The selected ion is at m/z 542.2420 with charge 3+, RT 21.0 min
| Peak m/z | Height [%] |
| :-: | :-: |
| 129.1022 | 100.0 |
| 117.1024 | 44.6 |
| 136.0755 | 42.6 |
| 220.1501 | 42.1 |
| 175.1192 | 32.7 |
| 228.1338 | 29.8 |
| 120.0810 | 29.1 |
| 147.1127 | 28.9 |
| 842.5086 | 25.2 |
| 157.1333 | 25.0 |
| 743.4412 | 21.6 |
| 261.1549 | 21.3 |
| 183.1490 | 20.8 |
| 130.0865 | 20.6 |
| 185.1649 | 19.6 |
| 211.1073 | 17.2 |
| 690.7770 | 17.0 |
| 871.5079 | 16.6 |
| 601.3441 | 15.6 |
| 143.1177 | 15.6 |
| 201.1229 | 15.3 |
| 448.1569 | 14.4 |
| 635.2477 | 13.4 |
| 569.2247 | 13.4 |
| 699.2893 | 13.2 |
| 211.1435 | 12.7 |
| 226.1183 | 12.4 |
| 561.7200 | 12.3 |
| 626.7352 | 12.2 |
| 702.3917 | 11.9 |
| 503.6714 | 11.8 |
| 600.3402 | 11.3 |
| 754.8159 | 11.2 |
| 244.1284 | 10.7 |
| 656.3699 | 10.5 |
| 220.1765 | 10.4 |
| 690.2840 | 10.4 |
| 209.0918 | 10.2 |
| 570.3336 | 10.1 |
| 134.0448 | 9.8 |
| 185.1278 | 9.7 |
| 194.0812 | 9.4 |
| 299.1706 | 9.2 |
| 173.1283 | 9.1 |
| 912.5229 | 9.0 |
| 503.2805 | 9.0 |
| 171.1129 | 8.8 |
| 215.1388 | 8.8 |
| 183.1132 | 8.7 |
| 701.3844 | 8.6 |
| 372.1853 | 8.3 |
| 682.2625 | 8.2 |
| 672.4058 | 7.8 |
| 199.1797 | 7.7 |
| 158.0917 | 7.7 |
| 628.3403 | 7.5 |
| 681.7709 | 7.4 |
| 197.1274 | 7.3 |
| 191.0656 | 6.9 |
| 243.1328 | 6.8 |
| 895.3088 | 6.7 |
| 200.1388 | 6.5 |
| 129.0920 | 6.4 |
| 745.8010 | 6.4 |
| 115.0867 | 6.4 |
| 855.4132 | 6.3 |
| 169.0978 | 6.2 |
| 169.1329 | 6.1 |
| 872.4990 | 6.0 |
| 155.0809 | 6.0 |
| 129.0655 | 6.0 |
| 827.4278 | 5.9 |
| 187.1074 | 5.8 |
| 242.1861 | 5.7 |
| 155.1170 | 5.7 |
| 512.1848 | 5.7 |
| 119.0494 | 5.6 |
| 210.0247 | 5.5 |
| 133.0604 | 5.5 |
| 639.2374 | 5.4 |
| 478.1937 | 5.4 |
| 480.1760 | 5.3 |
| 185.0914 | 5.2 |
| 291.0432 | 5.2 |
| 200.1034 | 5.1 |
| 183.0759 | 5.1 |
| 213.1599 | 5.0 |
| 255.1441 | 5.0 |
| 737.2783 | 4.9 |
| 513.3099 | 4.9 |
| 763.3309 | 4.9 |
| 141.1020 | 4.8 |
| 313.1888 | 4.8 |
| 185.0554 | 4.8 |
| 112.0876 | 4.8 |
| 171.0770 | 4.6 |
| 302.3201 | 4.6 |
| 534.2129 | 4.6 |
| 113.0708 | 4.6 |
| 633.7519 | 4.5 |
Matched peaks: 147.1127 y(1); 261.1549 y(2); 503.2805 y(4); 478.1937 y(8)²⁺; 699.2893 y(12)²⁺; 763.3309 y(13)²⁺; 228.1338 b(2); 299.1706 b(3); 855.4132 b(8); 129.1022 y(1)-H2O; 130.0865 y(1)-NH3; 244.1284 y(2)-NH3; 372.1853 y(3)-H2O; 690.2840 y(12)-H2O²⁺; 690.7770 y(12)-NH3²⁺; 754.8159 y(13)-NH3²⁺; 211.1073 b(2)-NH3; 200.1388 a(2); 827.4278 a(8)
Rank 1: VQALEEANNDLENK with a calcium ion in place of two protons (+37.947 Da) (unlocalised)
How sure: high
From protein: Keratin, type I cytoskeletal 9 (KRT9, P35527) | Location: 171-184 | Organism: Homo sapiens | Neutral mass: 1623.704 Da

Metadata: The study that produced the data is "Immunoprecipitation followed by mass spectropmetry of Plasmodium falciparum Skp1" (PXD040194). Sample from Plasmodium falciparum 3D7. enzyme=trypsin. The fragmentation method was HCD, and the measurements were made on Q Exactive HF.